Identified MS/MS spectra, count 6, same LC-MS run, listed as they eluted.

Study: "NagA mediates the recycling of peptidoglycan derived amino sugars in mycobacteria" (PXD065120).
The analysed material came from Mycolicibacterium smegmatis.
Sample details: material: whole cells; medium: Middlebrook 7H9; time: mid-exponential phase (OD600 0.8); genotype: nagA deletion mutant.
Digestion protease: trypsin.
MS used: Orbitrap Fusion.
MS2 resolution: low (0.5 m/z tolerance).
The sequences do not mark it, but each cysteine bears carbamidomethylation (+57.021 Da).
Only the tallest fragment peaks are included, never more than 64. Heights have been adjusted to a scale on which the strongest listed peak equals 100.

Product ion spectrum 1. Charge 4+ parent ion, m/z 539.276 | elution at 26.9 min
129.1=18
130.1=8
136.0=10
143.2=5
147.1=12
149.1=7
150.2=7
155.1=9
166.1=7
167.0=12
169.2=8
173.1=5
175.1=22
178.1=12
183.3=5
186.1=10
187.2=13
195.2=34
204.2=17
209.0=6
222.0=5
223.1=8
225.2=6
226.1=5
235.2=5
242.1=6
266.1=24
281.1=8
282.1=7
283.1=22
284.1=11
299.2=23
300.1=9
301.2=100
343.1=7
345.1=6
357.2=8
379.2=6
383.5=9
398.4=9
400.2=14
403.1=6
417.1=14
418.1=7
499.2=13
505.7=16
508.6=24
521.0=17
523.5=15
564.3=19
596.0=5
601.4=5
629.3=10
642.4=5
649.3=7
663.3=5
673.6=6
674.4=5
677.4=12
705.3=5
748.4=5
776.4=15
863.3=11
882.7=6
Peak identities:
ion	m/z
y1-H2O	129.1
b4	400.2
y12++	677.4
y1	147.1
immonium Y	136.0
b7	629.3
b15++	748.4
y6-NH3	642.4
Ranked matches: {"KAAEATGATYEPHPAEAVVNK": 0.90}
Mods: none
Molecular formula: C94H148N26O32
From protein: 3-hydroxyacyl-CoA dehydrogenase (MSMEG_5720, A0R465)
Position in protein: 569-589
Protein's organism: Mycolicibacterium smegmatis

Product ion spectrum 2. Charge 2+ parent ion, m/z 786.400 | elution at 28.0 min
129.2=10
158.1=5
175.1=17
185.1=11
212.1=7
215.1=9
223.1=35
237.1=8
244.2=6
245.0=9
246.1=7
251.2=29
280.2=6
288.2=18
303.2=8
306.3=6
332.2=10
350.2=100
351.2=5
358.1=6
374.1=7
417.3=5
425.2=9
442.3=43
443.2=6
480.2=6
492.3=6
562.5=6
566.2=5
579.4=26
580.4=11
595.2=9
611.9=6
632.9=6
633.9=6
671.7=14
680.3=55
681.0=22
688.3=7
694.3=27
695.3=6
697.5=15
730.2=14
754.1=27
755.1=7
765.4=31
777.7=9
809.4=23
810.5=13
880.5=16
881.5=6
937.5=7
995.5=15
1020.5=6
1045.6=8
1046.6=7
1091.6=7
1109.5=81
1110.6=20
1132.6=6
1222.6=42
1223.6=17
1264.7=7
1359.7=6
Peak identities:
ion	m/z
b3	350.2
y10	1109.5
y12++	680.3
y4	442.3
y11	1222.6
y7	765.4
y5	579.4
y10 isotope	1110.6
y2	288.2
y1	175.1
y11 isotope	1223.6
y8	880.5
y9	995.5
y13++	730.2
a2	185.1
y5 isotope	580.4
b3-H2O	332.2
y4-NH3	425.2
parent-H2O++	777.7
y10-H2O	1091.6
y8 isotope	881.5
y12	1359.7
y11++	611.9
y4 isotope	443.2
b3 isotope	351.2
y1-NH3	158.1
Ranked matches: {"IVHINDDGEHPGLR": 0.99}
Mods: none
Molecular formula: C67H106N22O22
From protein: Ferredoxin-dependent glutamate synthase 1 (MSMEG_3225, A0QXA1)
Position in protein: 576-589
Protein's organism: Mycolicibacterium smegmatis

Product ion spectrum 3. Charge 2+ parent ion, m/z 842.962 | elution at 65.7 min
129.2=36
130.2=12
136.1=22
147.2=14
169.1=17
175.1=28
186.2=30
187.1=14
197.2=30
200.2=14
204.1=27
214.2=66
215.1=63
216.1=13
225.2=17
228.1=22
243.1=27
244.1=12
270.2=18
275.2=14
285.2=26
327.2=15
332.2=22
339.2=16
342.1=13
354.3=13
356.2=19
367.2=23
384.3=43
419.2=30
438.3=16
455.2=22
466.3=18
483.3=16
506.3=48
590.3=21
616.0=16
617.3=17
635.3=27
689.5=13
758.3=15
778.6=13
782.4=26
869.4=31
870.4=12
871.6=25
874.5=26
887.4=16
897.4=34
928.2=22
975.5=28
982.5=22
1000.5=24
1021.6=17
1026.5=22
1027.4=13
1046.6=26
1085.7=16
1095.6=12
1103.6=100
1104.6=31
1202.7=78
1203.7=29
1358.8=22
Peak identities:
ion	m/z
y11	1103.6
y12	1202.7
b2	214.2
b4	384.3
y11 isotope	1104.6
a2	186.2
b2-NH3	197.2
y12 isotope	1203.7
y9	975.5
y1	175.1
y8	874.5
y10	1046.6
b4-NH3	367.2
a5	455.2
y14	1358.8
y5	590.3
a4	356.2
b5-NH3	466.3
b5	483.3
b3	327.2
y6	689.5
b12	1095.6
Ranked matches: {"VNIGVVGATGQVGQVMR": 0.99}
Mods: none
Molecular formula: C71H125N23O22S
From protein: Aspartate-semialdehyde dehydrogenase (asd, A0R5N7)
Position in protein: 2-18
Protein's organism: Mycolicibacterium smegmatis

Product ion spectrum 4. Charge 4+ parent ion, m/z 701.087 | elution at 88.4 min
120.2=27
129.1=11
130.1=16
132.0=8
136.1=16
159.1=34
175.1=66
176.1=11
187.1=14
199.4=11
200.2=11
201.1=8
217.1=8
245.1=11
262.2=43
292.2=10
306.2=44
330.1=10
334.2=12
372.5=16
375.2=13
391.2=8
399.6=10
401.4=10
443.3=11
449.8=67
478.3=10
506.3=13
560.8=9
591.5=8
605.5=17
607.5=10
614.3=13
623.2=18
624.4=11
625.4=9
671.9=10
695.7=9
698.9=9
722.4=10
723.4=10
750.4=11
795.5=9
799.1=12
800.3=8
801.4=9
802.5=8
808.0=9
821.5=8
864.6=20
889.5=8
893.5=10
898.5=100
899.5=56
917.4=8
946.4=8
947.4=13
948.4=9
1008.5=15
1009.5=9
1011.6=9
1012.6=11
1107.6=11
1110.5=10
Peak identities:
ion	m/z
y8	898.5
y8++	449.8
y1	175.1
y8 isotope	899.5
a2	306.2
immonium W	159.1
immonium F	120.2
b4	506.3
b2	334.2
y4	478.3
y12++	671.9
y5	607.5
y10	1110.5
y7++	401.4
y7	801.4
y9	1011.6
b3	391.2
Ranked matches: {"FWGDENRPAWAETMVIPGHEFVGR": 0.99}
Mods: none
Molecular formula: C128H181N35O35S
From protein: Erythritol/L-threitol dehydrogenase (eltD, A0QXD8)
Position in protein: 58-81
Protein's organism: Mycolicibacterium smegmatis

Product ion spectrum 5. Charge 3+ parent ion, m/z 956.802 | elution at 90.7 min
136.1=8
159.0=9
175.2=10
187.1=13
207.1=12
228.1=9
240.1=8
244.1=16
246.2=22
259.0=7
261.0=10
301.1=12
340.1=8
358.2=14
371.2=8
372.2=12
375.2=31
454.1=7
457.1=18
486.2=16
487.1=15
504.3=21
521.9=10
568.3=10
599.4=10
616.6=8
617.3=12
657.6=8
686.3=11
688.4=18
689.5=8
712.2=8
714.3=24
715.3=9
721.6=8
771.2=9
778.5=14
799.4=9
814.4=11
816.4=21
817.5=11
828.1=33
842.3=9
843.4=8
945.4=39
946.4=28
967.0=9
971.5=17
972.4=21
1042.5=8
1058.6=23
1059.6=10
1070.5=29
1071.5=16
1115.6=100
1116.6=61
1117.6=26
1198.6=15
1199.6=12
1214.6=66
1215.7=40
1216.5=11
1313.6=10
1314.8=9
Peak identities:
ion	m/z
y10	1115.6
y11	1214.6
y10 isotope	1116.6
y11 isotope	1215.7
y8	945.4
b15++	828.1
y3	375.2
b9	1070.5
y8 isotope	946.4
b6 or y13++	714.3
y9	1058.6
y2	246.2
y4	504.3
y7	816.4
y6	688.4
b8	971.5
b8++ or y4-H2O	486.2
b9 isotope	1071.5
b10	1198.6
b14++	778.5
y5	617.3
b10 isotope	1199.6
a2	207.1
a7	814.4
y7 isotope	817.5
y9 isotope	1059.6
y1	175.2
y12	1313.6
b7	842.3
immonium W	159.0
y2-H2O	228.1
y7-NH3	799.4
y12 isotope	1314.8
a9	1042.5
immonium Y	136.1
y6 isotope	689.5
y12++	657.6
b4++	240.1
b13++	721.6
Ranked matches: {"AYGWHVQEVQGGENVVGIEQALEEAR": 0.99}
Mods: none
Molecular formula: C125H190N36O42
From protein: Transketolase (tkt, A0QWY0)
Position in protein: 229-254
Protein's organism: Mycolicibacterium smegmatis

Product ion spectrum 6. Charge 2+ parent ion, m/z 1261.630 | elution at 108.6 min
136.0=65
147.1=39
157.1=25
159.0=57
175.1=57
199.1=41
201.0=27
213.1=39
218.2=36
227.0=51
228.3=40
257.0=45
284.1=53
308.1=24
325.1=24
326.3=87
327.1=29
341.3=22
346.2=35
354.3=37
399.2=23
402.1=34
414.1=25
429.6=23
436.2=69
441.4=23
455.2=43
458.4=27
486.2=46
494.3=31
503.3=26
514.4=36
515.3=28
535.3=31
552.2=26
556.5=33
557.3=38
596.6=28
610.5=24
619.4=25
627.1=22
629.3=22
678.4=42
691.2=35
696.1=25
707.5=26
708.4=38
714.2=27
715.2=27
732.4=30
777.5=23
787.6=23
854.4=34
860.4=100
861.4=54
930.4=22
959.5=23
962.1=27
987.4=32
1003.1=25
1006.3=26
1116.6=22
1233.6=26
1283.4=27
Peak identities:
ion	m/z
y8	860.4
y4	436.2
immonium W	159.0
y8 isotope	861.4
b4	486.2
y1	147.1
y2	218.2
y5	535.3
y2-NH3	201.0
y9	959.5
Ranked matches: {"LGEWFWGFQQQGVVPDIVSMAK": 0.90}
Mods: none
Molecular formula: C119H172N28O31S
From protein: Aminotransferase class-III (MSMEG_5211, A0R2R8)
Position in protein: 798-819
Protein's organism: Mycolicibacterium smegmatis